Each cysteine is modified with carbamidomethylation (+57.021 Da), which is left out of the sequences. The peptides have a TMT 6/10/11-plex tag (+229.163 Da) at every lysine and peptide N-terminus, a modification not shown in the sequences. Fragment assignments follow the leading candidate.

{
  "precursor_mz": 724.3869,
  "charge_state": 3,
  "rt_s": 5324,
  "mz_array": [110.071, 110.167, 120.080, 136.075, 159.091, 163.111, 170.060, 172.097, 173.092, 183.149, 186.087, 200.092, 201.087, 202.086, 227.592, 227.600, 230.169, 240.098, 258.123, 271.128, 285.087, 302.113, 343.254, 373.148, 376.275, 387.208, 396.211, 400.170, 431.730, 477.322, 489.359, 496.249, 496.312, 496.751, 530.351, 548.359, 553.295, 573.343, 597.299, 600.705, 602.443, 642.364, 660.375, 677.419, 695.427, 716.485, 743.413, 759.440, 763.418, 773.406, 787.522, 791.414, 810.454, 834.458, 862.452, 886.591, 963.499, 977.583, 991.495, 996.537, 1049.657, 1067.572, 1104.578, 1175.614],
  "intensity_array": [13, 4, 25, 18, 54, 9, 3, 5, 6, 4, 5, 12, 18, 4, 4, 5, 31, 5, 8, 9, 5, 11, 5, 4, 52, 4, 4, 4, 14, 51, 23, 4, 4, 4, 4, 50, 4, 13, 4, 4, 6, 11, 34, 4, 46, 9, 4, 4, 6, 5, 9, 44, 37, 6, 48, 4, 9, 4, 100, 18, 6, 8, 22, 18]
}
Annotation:
376.275 → y1
477.322 → y2
548.359 → y3
695.427 → y4
810.454 → y5
996.537 → y6
1067.572 → y7
343.254 → b1
573.343 → b3
660.375 → b4
791.414 → b5
862.452 → b6
991.495 → b7
1104.578 → b8
1175.614 → b9
530.351 → y3-H2O
677.419 → y4-H2O
642.364 → b4-H2O
773.406 → b5-H2O
763.418 → a5
834.458 → a6
963.499 → a7
173.092 → int AT
201.087 → int AE
258.123 → int AW
302.113 → int WD
373.148 → int AWD
120.080 → imm(F)
159.091 → imm(W)
230.169 → cleaved tag
Suggested sequence: LTESMAELAWDFATK
ID confidence: 99%
Mods: only the fixed ones
Elemental formula: C93[13C]8H157N19[15N]2O29S
Calculated mass: 2170.1386 Da
Precursor mass error: +0.1 ppm
Matched intensity: 77%
Bond coverage: 13 of 14
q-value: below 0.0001

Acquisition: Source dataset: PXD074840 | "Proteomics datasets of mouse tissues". This one is from Mus musculus. Sample details: strain: C57BL/6N; sex: male and female mixed in TMT set. Digestion protease: trypsin. Instrument used: Orbitrap Exploris 240. Fragmentation used: HCD.